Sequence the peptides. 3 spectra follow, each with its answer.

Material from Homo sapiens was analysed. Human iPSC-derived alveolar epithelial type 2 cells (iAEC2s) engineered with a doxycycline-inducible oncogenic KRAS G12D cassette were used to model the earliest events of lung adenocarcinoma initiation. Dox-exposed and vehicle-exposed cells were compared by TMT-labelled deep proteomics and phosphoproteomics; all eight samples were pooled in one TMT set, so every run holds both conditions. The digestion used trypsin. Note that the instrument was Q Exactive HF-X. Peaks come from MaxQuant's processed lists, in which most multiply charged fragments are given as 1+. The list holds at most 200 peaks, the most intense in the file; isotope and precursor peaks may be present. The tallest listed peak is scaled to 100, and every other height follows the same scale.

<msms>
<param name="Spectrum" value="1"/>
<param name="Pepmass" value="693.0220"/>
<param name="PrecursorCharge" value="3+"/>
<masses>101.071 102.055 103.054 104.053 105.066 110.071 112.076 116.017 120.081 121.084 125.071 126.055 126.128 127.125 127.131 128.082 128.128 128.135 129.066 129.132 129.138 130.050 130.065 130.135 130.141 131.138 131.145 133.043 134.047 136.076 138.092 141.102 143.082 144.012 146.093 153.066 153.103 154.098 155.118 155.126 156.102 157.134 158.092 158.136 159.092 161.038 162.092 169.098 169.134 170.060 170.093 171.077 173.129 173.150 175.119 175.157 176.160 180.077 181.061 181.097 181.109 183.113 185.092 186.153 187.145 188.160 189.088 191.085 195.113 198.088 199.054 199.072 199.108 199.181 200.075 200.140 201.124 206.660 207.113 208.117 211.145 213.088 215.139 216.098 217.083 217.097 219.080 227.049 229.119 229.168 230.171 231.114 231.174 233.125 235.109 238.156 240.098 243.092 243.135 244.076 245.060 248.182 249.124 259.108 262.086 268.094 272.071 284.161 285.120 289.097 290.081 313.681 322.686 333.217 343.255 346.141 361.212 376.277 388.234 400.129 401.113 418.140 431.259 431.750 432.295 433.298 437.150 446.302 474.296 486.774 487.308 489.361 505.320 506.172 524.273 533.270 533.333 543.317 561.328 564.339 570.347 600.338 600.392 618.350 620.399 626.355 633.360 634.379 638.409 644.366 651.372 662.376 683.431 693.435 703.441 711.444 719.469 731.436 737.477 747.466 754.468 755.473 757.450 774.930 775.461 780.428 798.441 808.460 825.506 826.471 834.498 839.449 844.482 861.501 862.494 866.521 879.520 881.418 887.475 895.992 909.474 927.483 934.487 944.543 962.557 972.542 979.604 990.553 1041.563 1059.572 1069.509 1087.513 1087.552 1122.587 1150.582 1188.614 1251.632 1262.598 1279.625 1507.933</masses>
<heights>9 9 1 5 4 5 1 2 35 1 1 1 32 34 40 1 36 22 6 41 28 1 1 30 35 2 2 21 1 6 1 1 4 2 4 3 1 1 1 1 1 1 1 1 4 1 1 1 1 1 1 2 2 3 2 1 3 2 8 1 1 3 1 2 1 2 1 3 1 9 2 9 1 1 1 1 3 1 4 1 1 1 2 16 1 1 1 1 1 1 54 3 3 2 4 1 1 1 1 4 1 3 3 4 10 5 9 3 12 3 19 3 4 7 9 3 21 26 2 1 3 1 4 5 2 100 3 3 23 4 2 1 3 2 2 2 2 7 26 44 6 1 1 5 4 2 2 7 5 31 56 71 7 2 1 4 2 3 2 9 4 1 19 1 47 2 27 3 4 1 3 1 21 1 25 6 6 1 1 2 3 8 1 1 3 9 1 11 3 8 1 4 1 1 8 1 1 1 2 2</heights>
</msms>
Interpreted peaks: 433.298 -> y2+, 662.376 -> b4+, 651.372 -> y4+, 230.171 -> cleaved tag, 775.461 -> b5+, 564.339 -> y3+, 129.132 -> reporter ion, 127.131 -> reporter ion, 128.128 -> reporter ion, 130.141 -> reporter ion, 120.081 -> immonium F, 127.125 -> reporter ion, 126.128 -> reporter ion, 644.366 -> b4-H2O+, 130.135 -> reporter ion, 129.138 -> reporter ion, 798.441 -> y5+, 376.277 -> y1+, 561.328 -> b3+, 862.494 -> b6+, 474.296 -> b2+, 128.135 -> reporter ion, 844.482 -> b6-H2O+, 133.043 -> immonium C(cam), 361.212 -> b1+, 290.081 -> internal C[Carbamidomethyl]E, 757.450 -> b5-H2O+, 216.098 -> internal SQ, 990.553 -> b7+, 262.086 -> internal C[Carbamidomethyl]E-CO, 972.542 -> b7-H2O+, 747.466 -> a5+, 272.071 -> internal C[Carbamidomethyl]E-H2O, 198.088 -> internal SQ-H2O, 102.055 -> immonium E, 101.071 -> immonium Q, 1150.582 -> b8+, 927.483 -> y6+, 634.379 -> a4+, 543.317 -> b3-H2O+, 333.217 -> a1+, 104.053 -> immonium M, 1087.513 -> y7+, 235.109 -> internal FS, 207.113 -> internal FS-CO, 834.498 -> a6+, 437.150 -> internal C[Carbamidomethyl]EF, 183.113 -> internal LS-H2O, 289.097 -> internal QC[Carbamidomethyl], 962.557 -> a7+, 191.085 -> internal SM-CO, 231.174 -> cleaved tag isotope, 201.124 -> internal LS, 446.302 -> a2+, 909.474 -> y6-H2O+, 1279.625 -> b9+, 633.360 -> y4-H2O+, 780.428 -> y5-H2O+, 171.077 -> internal ST-H2O, 215.139 -> internal TL, 533.333 -> a3+, 131.138 -> reporter ion, 131.145 -> reporter ion, 173.129 -> internal LS-CO, 400.129 -> internal QC[Carbamidomethyl]E-H2O, 121.084 -> immonium F isotope, 418.140 -> internal QC[Carbamidomethyl]E, 1122.587 -> a8+, 187.145 -> internal TL-CO, 219.080 -> internal SM, 1251.632 -> a9+, 1262.598 -> b9-NH3+, 217.097 -> internal FS-H2O, 189.088 -> internal ST, 208.117 -> internal FS-CO isotope, 134.047 -> immonium C(cam) isotope, 1069.509 -> y7-H2O+
Matches:
- [TMT6plex]-MLSTLSQC[Carbamidomethyl]EFSMGK[TMT6plex] | 99%
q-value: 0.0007

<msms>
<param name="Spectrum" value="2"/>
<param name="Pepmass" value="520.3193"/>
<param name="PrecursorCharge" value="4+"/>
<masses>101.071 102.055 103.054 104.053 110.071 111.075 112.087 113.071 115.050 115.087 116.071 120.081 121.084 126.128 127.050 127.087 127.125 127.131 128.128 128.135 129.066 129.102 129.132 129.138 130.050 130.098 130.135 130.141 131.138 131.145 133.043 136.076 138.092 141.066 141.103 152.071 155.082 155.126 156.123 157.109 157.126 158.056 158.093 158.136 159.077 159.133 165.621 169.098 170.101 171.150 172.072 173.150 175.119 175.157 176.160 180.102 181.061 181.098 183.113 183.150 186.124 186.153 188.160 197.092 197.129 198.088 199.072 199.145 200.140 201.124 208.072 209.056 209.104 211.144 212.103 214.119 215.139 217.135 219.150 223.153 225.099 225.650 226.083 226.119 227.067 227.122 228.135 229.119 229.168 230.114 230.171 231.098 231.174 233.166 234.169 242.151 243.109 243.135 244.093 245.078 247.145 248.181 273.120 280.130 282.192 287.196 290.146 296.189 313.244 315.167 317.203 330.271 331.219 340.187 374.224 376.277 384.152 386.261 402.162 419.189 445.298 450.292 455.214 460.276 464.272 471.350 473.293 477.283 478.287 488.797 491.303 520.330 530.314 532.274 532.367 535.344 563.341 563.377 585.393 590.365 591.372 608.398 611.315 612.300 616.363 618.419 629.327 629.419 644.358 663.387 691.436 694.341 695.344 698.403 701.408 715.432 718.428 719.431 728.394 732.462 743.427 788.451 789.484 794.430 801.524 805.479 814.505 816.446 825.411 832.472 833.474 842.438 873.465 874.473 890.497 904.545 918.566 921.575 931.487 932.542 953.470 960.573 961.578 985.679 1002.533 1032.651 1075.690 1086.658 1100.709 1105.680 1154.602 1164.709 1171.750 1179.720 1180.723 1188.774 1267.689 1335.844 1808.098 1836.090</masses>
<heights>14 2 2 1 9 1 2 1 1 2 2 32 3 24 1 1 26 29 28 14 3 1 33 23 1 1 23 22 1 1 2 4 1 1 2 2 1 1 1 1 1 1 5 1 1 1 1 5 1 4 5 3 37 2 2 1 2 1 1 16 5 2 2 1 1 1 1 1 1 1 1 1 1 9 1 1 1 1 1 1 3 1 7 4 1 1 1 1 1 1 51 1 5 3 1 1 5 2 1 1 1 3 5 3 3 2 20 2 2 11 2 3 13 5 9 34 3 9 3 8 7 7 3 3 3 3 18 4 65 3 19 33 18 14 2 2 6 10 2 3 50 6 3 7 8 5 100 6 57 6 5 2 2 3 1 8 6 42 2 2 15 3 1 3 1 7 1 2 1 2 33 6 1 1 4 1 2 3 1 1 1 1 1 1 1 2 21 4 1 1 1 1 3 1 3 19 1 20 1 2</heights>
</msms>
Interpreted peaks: 644.358 -> b5+, 230.171 -> cleaved tag, 376.277 -> y1+, 129.132 -> reporter ion, 120.081 -> immonium F, 127.131 -> reporter ion, 128.128 -> reporter ion, 127.125 -> reporter ion, 126.128 -> reporter ion, 130.135 -> reporter ion, 129.138 -> reporter ion, 130.141 -> reporter ion, 1075.690 -> y5+, 1335.844 -> y7+, 1188.774 -> y6+, 491.303 -> y2+, 473.293 -> b3+, 530.314 -> b4+, 743.427 -> b6+, 128.135 -> reporter ion, 374.224 -> b2+, 715.432 -> a6+, 616.363 -> a5+, 445.298 -> a3+, 718.428 -> y4+, 231.174 -> cleaved tag isotope, 618.419 -> internal FIK[TMT6plex], 890.497 -> b7+, 1171.750 -> y6-NH3+, 121.084 -> immonium F isotope, 317.203 -> b1+, 585.393 -> internal IK[TMT6plex]N, 732.462 -> internal FIK[TMT6plex]N, 131.138 -> reporter ion, 701.408 -> y4-NH3+, 214.119 -> internal GVG, 131.145 -> reporter ion, 873.465 -> b7-NH3+
Matches:
- [TMT6plex]-SGVGNVFIK[TMT6plex]NLDK[TMT6plex] | 99%
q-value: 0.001

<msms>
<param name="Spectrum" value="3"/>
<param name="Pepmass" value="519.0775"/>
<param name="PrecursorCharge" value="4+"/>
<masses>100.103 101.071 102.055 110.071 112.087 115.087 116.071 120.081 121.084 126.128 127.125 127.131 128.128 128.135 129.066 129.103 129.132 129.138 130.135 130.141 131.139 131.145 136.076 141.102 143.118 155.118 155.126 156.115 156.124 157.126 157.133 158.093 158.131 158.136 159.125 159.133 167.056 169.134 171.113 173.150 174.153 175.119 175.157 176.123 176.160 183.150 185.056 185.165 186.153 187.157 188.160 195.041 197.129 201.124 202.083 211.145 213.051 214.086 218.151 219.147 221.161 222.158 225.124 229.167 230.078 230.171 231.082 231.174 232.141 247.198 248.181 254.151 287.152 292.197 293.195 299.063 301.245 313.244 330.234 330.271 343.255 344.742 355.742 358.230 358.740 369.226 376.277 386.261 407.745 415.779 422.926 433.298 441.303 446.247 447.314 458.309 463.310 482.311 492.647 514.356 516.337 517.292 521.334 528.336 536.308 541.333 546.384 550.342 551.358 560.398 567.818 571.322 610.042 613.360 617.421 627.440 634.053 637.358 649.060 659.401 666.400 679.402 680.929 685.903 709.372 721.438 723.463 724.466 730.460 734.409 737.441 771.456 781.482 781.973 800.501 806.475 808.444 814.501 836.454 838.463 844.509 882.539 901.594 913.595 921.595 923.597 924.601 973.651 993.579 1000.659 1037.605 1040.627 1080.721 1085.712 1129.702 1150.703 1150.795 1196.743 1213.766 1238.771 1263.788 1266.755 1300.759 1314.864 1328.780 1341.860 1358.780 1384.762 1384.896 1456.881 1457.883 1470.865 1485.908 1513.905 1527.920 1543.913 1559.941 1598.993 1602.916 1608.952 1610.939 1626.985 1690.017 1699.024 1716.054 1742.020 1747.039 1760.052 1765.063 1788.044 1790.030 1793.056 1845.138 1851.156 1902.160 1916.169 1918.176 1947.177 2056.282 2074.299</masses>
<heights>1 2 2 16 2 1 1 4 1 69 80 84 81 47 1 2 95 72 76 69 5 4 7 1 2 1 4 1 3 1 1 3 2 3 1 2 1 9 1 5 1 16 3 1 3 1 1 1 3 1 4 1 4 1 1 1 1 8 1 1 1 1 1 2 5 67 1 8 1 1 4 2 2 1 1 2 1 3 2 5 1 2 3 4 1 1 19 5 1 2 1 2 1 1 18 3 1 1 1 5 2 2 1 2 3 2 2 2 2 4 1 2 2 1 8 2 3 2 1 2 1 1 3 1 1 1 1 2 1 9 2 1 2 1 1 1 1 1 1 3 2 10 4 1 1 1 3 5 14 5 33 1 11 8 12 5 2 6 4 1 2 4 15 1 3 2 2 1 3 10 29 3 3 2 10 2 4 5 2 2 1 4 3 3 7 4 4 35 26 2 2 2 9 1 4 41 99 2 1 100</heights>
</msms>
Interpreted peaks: 129.132 -> reporter ion, 127.131 -> reporter ion, 128.128 -> reporter ion, 127.125 -> reporter ion, 130.135 -> reporter ion, 129.138 -> reporter ion, 130.141 -> reporter ion, 126.128 -> reporter ion, 230.171 -> cleaved tag, 128.135 -> reporter ion, 376.277 -> y1+, 447.314 -> y2+, 993.579 -> b4+, 1080.721 -> y5+, 231.174 -> cleaved tag isotope, 136.076 -> immonium Y, 131.139 -> reporter ion, 1598.993 -> a7+, 131.145 -> reporter ion, 560.398 -> y3+, 358.230 -> b1+, 1626.985 -> b7+, 1485.908 -> a6+, 330.234 -> a1+, 1513.905 -> b6+, 101.071 -> immonium Q, 723.463 -> y4+
Matches:
- [TMT6plex]-QYK[TMT6plex]DK[TMT6plex]YLAK[TMT6plex] | 90%
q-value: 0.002